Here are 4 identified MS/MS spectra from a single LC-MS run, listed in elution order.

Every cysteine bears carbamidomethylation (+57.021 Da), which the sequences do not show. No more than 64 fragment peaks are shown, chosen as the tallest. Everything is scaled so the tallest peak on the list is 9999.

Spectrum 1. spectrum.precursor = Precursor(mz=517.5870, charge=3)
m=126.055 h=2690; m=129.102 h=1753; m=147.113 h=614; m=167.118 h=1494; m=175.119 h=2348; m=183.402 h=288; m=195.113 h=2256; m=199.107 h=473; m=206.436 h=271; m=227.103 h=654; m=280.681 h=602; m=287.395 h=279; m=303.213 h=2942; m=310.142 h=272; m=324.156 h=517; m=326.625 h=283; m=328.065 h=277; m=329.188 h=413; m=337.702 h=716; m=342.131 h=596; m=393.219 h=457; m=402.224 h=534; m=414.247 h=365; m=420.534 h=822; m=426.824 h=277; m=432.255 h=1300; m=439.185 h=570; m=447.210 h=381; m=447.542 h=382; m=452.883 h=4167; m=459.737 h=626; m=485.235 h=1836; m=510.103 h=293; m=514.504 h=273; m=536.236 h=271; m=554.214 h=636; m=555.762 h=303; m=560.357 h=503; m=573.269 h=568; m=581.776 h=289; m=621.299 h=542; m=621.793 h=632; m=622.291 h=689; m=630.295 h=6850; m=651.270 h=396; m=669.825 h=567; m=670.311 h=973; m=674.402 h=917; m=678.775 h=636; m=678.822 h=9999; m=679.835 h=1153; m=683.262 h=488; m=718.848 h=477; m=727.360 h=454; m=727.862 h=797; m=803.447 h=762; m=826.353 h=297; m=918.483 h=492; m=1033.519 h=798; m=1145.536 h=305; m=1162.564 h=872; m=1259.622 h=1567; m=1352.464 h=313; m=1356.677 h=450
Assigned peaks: 175.12 y1, 303.21 y2, 432.26 y3, 560.36 y4, 280.68 y4++, 674.40 y5, 337.70 y5++, 803.45 y6, 402.22 y6++, 459.74 y7++, 581.78 y9++, 630.30 y10++, 420.53 y10+++, 678.82 y11++, 452.88 y11+++, 727.36 y12++, 485.24 y12+++, 195.11 b2, 414.25 y3-H2O, 329.19 y5-NH3++, 393.22 y6-H2O++, 573.27 y9-NH3++, 621.30 y10-H2O++, 621.79 y10-NH3++, 669.83 y11-H2O++, 670.31 y11-NH3++, 718.85 y12-NH3++, 167.12 a2, 199.11 PE-CO internal, 227.10 PE internal, 324.16 PPE internal, 342.13 PED internal, 439.19 PPED internal, 536.24 PPPED internal, 554.21 PPEDD internal, 622.29 y10-NH3++ 13C, 727.86 y12++ 13C
Best match: PPPPEDDENKEKR (0.99)
Error: +1.2 ppm; Residues the ladder does not order: E5-D6

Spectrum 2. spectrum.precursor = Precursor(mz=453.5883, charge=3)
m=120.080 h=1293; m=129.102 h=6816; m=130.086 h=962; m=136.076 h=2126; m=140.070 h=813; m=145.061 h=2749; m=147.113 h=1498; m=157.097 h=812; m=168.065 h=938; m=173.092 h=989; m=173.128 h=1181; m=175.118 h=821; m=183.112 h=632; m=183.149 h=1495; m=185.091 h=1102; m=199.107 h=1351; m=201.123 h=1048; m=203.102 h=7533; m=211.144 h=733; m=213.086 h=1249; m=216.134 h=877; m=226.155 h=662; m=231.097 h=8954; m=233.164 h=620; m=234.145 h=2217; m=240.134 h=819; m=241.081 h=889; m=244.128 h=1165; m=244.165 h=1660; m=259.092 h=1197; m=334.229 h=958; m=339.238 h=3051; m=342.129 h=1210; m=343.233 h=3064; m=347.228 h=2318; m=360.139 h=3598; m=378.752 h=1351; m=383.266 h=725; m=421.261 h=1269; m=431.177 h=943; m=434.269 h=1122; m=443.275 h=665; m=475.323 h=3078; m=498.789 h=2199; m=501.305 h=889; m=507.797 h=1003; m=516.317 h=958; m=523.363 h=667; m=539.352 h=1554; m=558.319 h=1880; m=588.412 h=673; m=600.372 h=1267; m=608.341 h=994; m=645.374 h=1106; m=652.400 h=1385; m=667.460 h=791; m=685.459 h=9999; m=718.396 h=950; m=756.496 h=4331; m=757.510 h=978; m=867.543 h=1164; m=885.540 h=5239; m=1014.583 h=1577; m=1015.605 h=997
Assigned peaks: 147.11 y1, 234.15 y2, 347.23 y3, 475.32 y4, 588.41 y5, 685.46 y6, 343.23 y6++, 756.50 y7, 378.75 y7++, 885.54 y8, 443.28 y8++, 1014.58 y9, 507.80 y9++, 558.32 y10++, 145.06 b2, 244.13 b3, 129.10 y1-H2O, 130.09 y1-NH3, 334.23 y6-H2O++, 434.27 y8-H2O++, 498.79 y9-H2O++, 216.13 a3, 157.10 GV internal, 173.13 VT-CO internal, 183.11 VT-H2O internal, 183.15 PL-CO internal, 201.12 VT internal, 203.10 TE-CO internal, 211.14 PL internal, 213.09 TE-H2O internal, 231.10 TE internal, 241.08 EE-H2O internal, 259.09 EE internal, 339.24 PLK internal, 342.13 TEE-H2O internal, 360.14 TEE internal, 431.18 TEEA internal, 539.35 PLKLS internal
Best match: SGVTEEAPLKLSK (0.99)
Error: -1.6 ppm; Residues the ladder does not order: S1-G2

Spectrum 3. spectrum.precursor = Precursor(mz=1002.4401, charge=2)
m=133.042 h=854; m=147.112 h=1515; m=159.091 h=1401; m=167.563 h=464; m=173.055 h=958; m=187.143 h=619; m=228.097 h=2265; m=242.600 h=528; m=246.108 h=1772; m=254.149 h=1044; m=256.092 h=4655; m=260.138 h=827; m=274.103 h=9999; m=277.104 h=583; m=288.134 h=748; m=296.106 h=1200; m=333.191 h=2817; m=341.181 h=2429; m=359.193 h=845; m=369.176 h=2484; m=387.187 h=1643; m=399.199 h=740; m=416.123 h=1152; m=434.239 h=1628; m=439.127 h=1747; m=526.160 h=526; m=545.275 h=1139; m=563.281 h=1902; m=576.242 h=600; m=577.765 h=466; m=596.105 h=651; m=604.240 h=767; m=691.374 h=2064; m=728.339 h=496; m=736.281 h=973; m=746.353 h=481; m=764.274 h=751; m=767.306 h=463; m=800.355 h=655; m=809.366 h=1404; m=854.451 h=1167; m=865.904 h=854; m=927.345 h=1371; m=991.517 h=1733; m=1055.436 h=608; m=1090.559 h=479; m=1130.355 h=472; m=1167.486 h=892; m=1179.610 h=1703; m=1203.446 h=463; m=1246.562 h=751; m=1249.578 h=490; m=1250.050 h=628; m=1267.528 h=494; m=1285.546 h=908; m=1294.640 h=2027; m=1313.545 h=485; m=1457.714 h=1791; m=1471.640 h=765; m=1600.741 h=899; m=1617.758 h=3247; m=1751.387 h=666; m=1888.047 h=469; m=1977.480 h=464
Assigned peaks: 147.11 y1, 333.19 y2, 434.24 y3, 563.28 y4, 691.37 y5, 173.06 b2, 274.10 b3, 387.19 b4, 545.28 y4-H2O, 800.36 y12-H2O++, 256.09 b3-H2O, 369.18 b4-H2O, 246.11 a3, 359.19 a4, 260.14 TW-CO internal, 288.13 TW internal, 439.13 CYD internal, 526.16 CYDS internal, 133.04 immonium C(cam), 159.09 immonium W
Best match: DGTICYDSTHYKETWK (0.99)
Error: -3.7 ppm; Residues the ladder does not order: D1-G2, C5-Y11

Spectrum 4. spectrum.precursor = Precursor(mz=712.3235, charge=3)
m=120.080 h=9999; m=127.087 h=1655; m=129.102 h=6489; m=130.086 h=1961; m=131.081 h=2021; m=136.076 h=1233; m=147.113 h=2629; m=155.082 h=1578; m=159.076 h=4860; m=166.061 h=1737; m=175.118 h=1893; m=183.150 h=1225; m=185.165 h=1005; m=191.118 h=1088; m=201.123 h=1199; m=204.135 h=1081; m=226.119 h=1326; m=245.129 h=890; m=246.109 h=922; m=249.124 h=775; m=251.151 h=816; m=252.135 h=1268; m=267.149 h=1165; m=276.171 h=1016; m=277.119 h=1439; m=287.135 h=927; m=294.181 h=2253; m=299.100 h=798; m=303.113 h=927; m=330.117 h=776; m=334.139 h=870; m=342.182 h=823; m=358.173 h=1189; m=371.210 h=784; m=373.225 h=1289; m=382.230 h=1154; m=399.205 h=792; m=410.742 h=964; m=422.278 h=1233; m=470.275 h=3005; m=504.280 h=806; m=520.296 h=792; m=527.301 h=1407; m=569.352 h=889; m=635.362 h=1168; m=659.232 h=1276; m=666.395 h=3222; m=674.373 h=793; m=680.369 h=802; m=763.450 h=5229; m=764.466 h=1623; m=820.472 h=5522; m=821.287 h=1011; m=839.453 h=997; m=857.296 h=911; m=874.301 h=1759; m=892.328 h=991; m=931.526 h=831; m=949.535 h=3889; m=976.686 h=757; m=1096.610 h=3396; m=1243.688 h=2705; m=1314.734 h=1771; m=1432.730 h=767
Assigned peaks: 147.11 y1, 294.18 y2, 422.28 y3, 569.35 y4, 666.40 y5, 763.45 y6, 382.23 y6++, 820.47 y7, 410.74 y7++, 159.08 b2, 246.11 b3, 821.29 b8, 129.10 y1-H2O, 130.09 y1-NH3, 276.17 y2-H2O, 874.30 b9-H2O, 131.08 a2, 127.09 GP-CO internal, 155.08 GP internal, 245.13 PF internal, 249.12 FE-CO internal, 252.14 GPP internal, 277.12 FE internal, 303.11 CAA internal, 334.14 FEG internal, 342.18 PPF internal, 373.23 PFK internal, 399.21 GPPF internal, 470.28 PPFK internal, 520.30 PFKF internal, 120.08 immonium F
Best match: TGSDDNCAAFFEGPPFKFK (0.99)
Error: +1.0 ppm; Residues the ladder does not order: T1-G2, D4-A8, A9-E12

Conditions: Species: Homo sapiens. Sample conditions: clinical group: histologically normal; time: fetal; material: gut; extract: basic reversed-phase peptide fractionation; method: basic reversed-phase fractionation, LTQ Orbitrap Elite; fraction: 14. The technique used to fragment the peptides was HCD.